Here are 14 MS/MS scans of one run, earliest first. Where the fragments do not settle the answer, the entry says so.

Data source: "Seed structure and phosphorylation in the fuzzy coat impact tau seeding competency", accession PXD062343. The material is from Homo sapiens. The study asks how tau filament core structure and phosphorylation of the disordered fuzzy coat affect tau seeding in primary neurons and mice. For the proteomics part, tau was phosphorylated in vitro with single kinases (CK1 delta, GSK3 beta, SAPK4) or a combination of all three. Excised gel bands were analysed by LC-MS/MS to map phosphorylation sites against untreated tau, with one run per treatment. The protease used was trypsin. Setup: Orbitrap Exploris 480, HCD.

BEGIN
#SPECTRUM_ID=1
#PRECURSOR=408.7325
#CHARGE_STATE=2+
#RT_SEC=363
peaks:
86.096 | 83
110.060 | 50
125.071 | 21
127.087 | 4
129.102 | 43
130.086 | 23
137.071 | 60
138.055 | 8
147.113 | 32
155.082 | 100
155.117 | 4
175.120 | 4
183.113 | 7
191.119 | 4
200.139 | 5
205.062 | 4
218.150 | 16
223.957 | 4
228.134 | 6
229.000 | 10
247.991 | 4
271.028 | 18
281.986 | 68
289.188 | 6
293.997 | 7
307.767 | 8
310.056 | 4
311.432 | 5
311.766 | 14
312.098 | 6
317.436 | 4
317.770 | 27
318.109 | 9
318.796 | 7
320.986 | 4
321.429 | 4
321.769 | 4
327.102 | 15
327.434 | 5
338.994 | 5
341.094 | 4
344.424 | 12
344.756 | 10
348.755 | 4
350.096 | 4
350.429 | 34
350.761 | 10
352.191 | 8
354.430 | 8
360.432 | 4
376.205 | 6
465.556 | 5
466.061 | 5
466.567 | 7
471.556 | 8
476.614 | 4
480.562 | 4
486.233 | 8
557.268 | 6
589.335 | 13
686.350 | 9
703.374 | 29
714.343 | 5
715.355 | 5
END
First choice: LND(+57.02)KAAK, 0.45; LNDK(+57.02)AAK, 0.25
Fragment assignments, assuming the first: 147.113: y1 | 218.150: y2 | 289.188: y3 | 589.335: y5 | 703.374: y6 | 352.191: y6++ | 228.134: b2 | 129.102: y1-H2O | 130.086: y1-NH3 | 686.350: y6-NH3 | 200.139: a2 | 486.233: internal ND(+57.02)KA | 86.096: imm(L/I)

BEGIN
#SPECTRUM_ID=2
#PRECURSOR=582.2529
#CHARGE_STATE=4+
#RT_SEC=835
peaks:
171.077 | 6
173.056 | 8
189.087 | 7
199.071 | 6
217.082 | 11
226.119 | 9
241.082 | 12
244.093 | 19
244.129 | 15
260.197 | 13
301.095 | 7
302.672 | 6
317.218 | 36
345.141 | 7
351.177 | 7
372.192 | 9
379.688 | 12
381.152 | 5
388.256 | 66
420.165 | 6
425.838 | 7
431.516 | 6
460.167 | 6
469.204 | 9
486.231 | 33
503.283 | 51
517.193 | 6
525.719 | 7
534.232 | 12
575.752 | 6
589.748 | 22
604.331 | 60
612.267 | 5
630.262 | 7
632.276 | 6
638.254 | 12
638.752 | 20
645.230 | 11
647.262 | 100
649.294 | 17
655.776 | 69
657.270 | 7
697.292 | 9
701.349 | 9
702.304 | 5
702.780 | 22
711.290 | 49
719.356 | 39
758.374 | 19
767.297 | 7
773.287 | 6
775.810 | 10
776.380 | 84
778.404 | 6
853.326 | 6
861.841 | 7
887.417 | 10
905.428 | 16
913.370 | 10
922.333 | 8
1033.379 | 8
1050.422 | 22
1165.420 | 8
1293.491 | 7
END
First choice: KDQGGYTM(+31.99)HQDQEGDTDAGLK, 0.85
Formula: C93H144N28O40S
Monoisotopic mass: 2324.9815 Da
Share of listed intensity explained: 79%
Fragment assignments: 260.197: y2 | 317.218: y3 | 388.256: y4 | 503.283: y5 | 604.331: y6 | 302.672: y6++ | 719.356: y7 | 776.380: y8 | 905.428: y9 | 244.129: b2 | 372.192: b3 | 486.231: b5 | 649.294: b6 | 913.370: b8 | 1050.422: b9 | 525.719: b9++ | 589.748: b10++ | 647.262: b11++ | 711.290: b12++ | 775.810: b13++ | 861.841: b15++ | 701.349: y7-H2O | 351.177: y7-H2O++ | 758.374: y8-H2O | 379.688: y8-H2O++ | 887.417: y9-H2O | 226.119: b2-H2O | 469.204: b5-NH3 | 638.254: b11-H2O++ | 638.752: b11-NH3++ | 702.780: b12-NH3++ | 767.297: b13-NH3++ | 853.326: b15-NH3++ | 173.056: internal GD | 189.087: internal DT-CO | 199.071: internal DT-H2O | 217.082: internal DT | 244.093: internal DQ | 301.095: internal M(+31.99)H | 345.141: internal TDAG | 381.152: internal HQD

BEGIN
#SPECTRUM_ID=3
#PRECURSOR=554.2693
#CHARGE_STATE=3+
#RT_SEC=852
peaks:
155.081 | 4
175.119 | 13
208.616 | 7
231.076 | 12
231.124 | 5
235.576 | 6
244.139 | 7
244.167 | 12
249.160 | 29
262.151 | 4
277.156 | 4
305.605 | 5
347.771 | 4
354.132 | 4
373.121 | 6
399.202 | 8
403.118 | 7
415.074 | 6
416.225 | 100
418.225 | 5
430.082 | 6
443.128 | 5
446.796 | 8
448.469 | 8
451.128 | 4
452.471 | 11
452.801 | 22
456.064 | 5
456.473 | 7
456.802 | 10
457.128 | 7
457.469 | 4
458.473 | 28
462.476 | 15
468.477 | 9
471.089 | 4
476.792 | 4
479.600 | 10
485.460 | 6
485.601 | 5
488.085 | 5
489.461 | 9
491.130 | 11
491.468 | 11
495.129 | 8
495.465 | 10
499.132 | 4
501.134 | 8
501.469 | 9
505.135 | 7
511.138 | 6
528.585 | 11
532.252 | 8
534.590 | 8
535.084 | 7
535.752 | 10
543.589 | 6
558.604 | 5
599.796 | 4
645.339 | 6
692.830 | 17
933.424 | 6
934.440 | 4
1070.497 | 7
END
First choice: YIADKHNM(+57.02)LGGC(+57.02)PK, 0.30; YIADKH(+57.02)NMLGGC(+57.02)PK, 0.05
Fragment assignments, assuming the first: 244.167: y2 | 933.424: y8 | 1070.497: y9 | 535.752: y9++ | 599.796: y10++ | 692.830: y12++ | 277.156: b2 | 249.160: a2

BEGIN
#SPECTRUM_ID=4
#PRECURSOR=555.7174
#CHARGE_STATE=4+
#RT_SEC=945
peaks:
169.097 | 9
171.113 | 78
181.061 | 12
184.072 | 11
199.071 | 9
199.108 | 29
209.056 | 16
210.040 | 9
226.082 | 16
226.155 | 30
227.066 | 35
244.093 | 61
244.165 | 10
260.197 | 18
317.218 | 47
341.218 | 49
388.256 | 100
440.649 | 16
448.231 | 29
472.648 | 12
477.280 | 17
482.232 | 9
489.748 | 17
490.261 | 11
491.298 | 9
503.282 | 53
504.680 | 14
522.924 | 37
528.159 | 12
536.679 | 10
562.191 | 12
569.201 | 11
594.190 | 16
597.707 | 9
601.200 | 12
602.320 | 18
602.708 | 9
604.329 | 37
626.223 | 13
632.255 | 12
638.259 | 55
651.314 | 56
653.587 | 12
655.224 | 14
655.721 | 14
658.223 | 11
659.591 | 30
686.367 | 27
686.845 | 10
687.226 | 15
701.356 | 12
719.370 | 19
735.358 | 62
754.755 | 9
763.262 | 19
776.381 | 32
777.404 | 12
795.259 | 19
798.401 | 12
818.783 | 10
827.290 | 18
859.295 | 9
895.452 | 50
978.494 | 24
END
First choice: none found

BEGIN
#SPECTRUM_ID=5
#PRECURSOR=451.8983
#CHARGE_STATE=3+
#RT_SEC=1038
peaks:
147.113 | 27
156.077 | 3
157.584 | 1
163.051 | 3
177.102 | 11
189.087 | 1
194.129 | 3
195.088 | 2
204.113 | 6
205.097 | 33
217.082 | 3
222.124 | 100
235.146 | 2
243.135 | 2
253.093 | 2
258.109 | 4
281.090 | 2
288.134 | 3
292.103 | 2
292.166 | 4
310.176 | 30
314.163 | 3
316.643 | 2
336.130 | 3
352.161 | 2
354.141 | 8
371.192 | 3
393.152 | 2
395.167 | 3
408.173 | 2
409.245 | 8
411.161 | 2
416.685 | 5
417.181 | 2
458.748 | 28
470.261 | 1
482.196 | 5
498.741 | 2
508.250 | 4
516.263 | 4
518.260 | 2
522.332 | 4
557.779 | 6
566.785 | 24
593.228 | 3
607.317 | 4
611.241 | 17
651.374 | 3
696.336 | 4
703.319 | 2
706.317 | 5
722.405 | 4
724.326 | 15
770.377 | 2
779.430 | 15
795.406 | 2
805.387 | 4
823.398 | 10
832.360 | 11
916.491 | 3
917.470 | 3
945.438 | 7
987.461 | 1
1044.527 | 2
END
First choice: no peptide assigned

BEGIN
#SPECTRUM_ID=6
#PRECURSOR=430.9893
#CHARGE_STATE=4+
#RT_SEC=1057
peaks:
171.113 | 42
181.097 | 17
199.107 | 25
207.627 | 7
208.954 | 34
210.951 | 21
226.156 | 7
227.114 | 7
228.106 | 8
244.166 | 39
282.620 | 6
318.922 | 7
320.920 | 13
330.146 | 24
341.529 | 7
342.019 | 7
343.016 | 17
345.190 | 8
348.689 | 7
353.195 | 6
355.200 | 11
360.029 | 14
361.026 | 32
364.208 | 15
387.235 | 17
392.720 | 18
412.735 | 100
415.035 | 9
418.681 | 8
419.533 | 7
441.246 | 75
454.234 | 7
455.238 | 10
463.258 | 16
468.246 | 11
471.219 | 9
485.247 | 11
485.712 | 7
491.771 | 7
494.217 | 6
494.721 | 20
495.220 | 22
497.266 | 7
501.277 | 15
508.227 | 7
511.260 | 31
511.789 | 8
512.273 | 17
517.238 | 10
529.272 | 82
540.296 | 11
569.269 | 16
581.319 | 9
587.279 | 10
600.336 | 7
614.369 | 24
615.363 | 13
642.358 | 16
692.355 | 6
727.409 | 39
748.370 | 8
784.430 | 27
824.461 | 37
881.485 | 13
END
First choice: SRTPSLPTPPTRE(+57.02)PK, 0.45
Fragment assignments: 244.166: y2 | 784.430: y6 | 392.720: y6++ | 881.485: y7 | 441.246: y7++ | 491.771: y8++ | 540.296: y9++ | 345.190: b3 | 529.272: b5 | 642.358: b6 | 226.156: y2-H2O | 227.114: b2-NH3 | 511.260: b5-H2O | 501.277: a5

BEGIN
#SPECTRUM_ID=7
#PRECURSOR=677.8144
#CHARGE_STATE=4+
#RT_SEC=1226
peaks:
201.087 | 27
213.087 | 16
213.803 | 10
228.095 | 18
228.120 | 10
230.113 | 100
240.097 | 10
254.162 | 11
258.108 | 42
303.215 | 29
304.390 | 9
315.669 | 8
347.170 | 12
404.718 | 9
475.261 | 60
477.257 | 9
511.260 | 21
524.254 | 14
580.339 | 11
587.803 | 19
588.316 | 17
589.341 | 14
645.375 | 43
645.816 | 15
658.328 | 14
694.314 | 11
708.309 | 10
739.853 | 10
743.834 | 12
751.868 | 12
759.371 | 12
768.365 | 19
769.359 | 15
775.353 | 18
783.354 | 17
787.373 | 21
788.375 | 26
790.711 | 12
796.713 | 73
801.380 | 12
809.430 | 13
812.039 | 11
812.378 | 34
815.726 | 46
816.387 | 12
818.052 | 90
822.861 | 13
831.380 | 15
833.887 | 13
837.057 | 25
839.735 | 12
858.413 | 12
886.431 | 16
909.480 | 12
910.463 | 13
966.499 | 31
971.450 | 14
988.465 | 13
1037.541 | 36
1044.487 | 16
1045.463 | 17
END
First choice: (+57.02)-AEPRQEFEVM(+15.99)EDHAGTYGLGDRK, 0.35; AE(+57.02)PRQEFEVM(+15.99)EDHAGTYGLGDRK, 0.20; AEPRQEFE(+57.02)VM(+15.99)EDHAGTYGLGDRK, 0.10
Fragment assignments, assuming the first: 303.215: y2 | 475.261: y4 | 645.375: y6 | 404.718: y7++ | 909.480: y8 | 966.499: y9 | 1037.541: y10 | 587.803: y11++ | 783.354: y14++ | 258.108: b2 | 511.260: b4 | 768.365: b6 | 1044.487: b8 | 240.097: b2-H2O | 230.113: a2 | 658.328: internal PRQEF | 787.373: internal PRQEFE

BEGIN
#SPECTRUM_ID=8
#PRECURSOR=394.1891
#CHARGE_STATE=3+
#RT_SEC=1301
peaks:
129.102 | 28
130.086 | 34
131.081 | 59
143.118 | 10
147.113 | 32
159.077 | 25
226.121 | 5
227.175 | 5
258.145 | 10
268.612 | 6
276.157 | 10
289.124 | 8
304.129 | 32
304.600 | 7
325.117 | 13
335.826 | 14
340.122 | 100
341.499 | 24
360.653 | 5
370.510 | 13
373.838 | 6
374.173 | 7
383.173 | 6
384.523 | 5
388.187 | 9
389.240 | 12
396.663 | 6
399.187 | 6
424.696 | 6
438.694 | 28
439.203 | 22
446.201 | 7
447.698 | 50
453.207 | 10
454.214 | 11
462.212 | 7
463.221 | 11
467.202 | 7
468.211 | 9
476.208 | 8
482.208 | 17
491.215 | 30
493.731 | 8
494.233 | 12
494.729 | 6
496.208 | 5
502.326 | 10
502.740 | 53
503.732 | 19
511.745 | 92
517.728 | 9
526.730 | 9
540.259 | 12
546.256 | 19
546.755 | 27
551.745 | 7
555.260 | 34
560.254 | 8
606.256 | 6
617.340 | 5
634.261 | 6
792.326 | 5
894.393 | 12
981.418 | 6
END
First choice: ASPQAADLLEK plus a calcium ion in place of two protons (+37.947 Da), site not determined, 0.90
Fragment assignments: 147.113: y1 | 276.157: y2 | 389.240: y3 | 502.326: y4 | 399.187: y7++ | 463.221: y8++ | 511.745: y9++ | 341.499: y9+++ | 555.260: y10++ | 370.510: y10+++ | 159.077: b2 | 792.326: b8 | 129.102: y1-H2O | 130.086: y1-NH3 | 258.145: y2-H2O | 454.214: y8-H2O++ | 502.740: y9-H2O++ | 546.256: y10-H2O++ | 546.755: y10-NH3++ | 131.081: a2 | 388.187: prec-H2O+++ | 226.121: internal PQ | 227.175: internal LL

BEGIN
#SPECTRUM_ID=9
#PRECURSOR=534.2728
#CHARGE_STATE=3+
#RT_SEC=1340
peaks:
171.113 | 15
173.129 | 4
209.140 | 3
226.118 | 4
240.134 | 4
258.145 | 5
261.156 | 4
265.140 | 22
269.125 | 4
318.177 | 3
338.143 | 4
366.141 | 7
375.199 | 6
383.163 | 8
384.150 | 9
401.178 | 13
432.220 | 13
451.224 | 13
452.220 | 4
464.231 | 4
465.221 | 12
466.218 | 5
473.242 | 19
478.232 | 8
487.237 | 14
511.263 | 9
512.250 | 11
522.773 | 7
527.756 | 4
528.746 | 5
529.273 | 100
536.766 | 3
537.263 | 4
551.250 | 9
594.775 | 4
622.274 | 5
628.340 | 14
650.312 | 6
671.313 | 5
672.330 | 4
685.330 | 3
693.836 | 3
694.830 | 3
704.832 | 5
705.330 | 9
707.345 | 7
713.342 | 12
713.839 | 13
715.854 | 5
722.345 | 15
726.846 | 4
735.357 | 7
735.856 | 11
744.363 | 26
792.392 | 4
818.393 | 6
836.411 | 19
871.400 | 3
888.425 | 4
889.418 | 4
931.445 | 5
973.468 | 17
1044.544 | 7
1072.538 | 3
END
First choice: IGSLDNITHVPGGGNK with a sodium ion in place of a proton (+21.982 Da); the site is not settled, 0.90
Fragment assignments: 261.156: y2 | 318.177: y3 | 375.199: y4 | 432.220: y5 | 529.273: y6 | 265.140: y6++ | 628.340: y7 | 672.330: y13++ | 715.854: y14++ | 744.363: y15++ | 171.113: b2 | 258.145: b3 | 622.274: b6 | 735.357: b7 | 836.411: b8 | 973.468: b9 | 487.237: b9++ | 1072.538: b10 | 536.766: b10++ | 512.250: y6-NH3 | 707.345: y14-NH3++ | 735.856: y15-NH3++ | 240.134: b3-H2O | 818.393: b8-H2O | 478.232: b9-H2O++ | 1044.544: a10 | 269.125: internal PGGG | 383.163: internal PGGGN | 537.263: b10++ M+1

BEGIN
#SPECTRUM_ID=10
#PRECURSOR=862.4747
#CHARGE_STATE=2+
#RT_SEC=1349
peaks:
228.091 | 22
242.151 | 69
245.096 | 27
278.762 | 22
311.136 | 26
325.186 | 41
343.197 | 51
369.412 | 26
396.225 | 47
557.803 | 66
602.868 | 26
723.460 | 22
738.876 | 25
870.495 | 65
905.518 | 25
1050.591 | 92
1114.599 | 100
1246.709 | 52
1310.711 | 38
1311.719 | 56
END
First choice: LQTAPVPM(+15.99)PD(+57.02)LKNVK, 0.20; LQTAPVPM(+15.99)PDLK(+57.02)NVK, 0.15
Fragment assignments, assuming the first: 870.495: y7 | 1114.599: y9 | 557.803: y9++ | 1310.711: y11 | 242.151: b2 | 343.197: b3 | 1050.591: y9-CH4SO | 1246.709: y11-CH4SO | 325.186: b3-H2O | 396.225: b4-H2O | 245.096: internal PM(+15.99) | 1311.719: y11 M+1

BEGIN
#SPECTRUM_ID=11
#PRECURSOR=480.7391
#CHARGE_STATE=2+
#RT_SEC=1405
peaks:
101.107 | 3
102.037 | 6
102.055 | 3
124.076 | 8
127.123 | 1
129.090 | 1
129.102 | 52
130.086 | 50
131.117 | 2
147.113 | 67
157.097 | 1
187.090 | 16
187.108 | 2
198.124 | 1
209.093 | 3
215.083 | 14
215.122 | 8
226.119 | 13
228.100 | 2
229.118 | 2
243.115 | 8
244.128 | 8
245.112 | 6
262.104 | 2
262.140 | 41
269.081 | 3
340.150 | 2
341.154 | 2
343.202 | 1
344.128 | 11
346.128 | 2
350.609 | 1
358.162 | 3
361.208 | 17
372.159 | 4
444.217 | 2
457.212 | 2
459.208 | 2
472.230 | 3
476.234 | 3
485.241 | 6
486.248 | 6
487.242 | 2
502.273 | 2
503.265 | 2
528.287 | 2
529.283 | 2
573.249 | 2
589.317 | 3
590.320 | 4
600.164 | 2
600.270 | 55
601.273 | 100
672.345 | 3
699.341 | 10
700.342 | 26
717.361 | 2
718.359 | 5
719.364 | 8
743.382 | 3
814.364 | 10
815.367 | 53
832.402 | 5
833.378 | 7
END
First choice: M(+15.99)LE(-18.01)LDVDK, 0.30
Fragment assignments: 147.113: y1 | 262.140: y2 | 361.208: y3 | 476.234: y4 | 589.317: y5 | 372.159: b3 | 485.241: b4 | 600.270: b5 | 699.341: b6 | 814.364: b7 | 129.102: y1-H2O | 130.086: y1-NH3 | 244.128: y2-H2O | 245.112: y2-NH3 | 459.208: y4-NH3 | 243.115: b2-H2O | 472.230: prec-NH3++ | 229.118: internal LD | 340.150: internal E(-18.01)LD | 101.107: imm(K)

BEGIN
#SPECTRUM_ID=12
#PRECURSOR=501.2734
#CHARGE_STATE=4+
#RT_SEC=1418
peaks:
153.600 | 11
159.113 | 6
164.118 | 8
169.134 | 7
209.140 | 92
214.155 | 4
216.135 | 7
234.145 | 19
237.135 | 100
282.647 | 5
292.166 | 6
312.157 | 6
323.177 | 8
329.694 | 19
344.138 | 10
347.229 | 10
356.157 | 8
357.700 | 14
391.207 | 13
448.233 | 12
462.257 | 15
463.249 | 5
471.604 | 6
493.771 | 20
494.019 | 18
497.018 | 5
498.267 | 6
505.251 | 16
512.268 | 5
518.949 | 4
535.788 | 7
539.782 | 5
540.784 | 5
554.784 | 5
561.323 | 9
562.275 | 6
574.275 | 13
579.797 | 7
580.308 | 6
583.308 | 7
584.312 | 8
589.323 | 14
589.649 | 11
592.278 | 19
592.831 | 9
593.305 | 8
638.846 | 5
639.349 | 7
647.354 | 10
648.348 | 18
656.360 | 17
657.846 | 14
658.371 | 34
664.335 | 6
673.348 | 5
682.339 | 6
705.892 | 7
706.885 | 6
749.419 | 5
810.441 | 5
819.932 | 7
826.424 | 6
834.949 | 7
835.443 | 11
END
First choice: not identified

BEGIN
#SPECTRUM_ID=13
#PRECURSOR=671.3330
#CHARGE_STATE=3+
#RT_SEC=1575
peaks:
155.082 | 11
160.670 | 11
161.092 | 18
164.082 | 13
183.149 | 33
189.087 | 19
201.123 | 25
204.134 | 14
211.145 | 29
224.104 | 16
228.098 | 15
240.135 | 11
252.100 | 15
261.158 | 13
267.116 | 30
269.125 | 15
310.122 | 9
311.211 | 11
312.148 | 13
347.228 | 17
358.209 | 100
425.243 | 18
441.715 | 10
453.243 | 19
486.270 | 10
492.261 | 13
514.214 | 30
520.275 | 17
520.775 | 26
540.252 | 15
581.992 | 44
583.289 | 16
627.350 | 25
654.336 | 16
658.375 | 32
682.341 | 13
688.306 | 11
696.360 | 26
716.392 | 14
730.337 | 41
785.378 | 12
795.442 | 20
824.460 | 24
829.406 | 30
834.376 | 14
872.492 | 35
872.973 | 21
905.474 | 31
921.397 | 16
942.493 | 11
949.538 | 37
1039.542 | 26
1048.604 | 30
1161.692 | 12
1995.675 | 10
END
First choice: no confident match

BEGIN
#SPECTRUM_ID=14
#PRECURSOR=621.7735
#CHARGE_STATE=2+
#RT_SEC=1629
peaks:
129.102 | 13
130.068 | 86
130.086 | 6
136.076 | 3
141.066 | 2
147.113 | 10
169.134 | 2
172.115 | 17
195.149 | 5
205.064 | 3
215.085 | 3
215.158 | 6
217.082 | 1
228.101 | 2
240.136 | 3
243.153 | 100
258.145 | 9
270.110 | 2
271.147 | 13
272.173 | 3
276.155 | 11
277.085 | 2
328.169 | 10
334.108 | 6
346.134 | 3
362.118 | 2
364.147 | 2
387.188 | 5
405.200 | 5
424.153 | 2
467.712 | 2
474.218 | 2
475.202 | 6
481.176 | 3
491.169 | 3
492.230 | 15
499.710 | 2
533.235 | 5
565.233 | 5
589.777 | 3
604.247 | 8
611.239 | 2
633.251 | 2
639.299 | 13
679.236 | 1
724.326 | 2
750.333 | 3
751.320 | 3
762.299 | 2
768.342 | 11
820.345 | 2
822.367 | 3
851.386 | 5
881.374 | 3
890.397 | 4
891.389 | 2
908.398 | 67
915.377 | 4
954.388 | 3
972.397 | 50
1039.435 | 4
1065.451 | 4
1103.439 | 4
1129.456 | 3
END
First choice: (+26.02)-IMGM(+15.99)EFSEEK, 0.70
Fragment assignments: 147.113: y1 | 276.155: y2 | 405.200: y3 | 492.230: y4 | 639.299: y5 | 768.342: y6 | 915.377: y7 | 972.397: y8 | 1103.439: y9 | 271.147: b2 | 328.169: b3 | 475.202: b4 | 604.247: b5 | 751.320: b6 | 129.102: y1-H2O | 130.086: y1-NH3 | 258.145: y2-H2O | 387.188: y3-H2O | 474.218: y4-H2O | 750.333: y6-H2O | 908.398: y8-CH4SO | 954.388: y8-H2O | 1039.435: y9-CH4SO | 243.153: a2 | 589.777: prec-CH4SO++ | 205.064: internal GM(+15.99) | 217.082: internal SE | 277.085: internal M(+15.99)E | 334.108: internal GM(+15.99)E | 364.147: internal EFS | 424.153: internal M(+15.99)EF | 481.176: internal GM(+15.99)EF